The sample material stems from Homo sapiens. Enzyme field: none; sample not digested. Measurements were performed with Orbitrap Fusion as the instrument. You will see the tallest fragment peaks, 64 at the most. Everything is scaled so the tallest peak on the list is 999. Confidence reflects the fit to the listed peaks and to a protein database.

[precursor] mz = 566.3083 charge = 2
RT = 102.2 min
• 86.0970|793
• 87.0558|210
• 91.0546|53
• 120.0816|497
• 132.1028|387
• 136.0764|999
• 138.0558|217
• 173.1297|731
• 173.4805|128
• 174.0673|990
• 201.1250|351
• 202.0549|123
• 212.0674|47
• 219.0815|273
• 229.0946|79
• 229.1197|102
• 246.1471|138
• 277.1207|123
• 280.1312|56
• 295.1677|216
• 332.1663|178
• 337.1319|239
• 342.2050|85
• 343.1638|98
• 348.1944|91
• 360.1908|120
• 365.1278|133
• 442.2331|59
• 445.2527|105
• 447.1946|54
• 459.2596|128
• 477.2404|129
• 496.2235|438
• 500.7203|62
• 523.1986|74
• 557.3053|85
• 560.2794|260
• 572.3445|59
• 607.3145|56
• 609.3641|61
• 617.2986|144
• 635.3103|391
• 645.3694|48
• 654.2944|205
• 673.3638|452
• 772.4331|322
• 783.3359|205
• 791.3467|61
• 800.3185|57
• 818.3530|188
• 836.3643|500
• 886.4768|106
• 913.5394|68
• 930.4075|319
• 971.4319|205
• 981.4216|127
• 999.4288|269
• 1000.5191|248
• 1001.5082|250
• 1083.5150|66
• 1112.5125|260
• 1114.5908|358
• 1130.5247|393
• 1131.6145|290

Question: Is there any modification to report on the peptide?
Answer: Yes, as follows: oxidation on M2.

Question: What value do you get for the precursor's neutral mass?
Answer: Taking the proton mass 1.00728 off the m/z and then multiplying by 2 gives 1130.602 Da.

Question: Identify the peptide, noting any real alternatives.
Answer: AM[+15.9949]ILDIVNNL [firm]

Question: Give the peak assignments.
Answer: 132.1028 (y1+), 246.1471 (y2+), 360.1908 (y3+), 459.2596 (y4+), 572.3445 (y5+), 913.5394 (y8+), 219.0815 (b2+), 332.1663 (b3+), 445.2527 (b4+), 560.2794 (b5+), 673.3638 (b6+), 772.4331 (b7+), 886.4768 (b8+), 1000.5191 (b9+), 229.1197 (y2-NH3+), 343.1638 (y3-NH3+), 442.2331 (y4-NH3+), 609.3641 (b6-CH4SO+), 645.3694 (a6+), 557.3053 (precursor-H2O++), 1131.6145 (precursor+), 342.2050 (int(ILD)), 86.0970 (immonium L/I), 87.0558 (immonium N)

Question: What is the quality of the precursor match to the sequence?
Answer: Theoretical m/z = 566.3075, thus error = +1.3 ppm.

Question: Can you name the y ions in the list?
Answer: y1, y2, y3, y4, y5 and y8.

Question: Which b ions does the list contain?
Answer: b2, b3, b4, b5, b6, b7, b8 and b9.

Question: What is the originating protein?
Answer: Bridge-like lipid transfer protein family member 2 (BLTP2, Q14667), residues 1770 to 1779.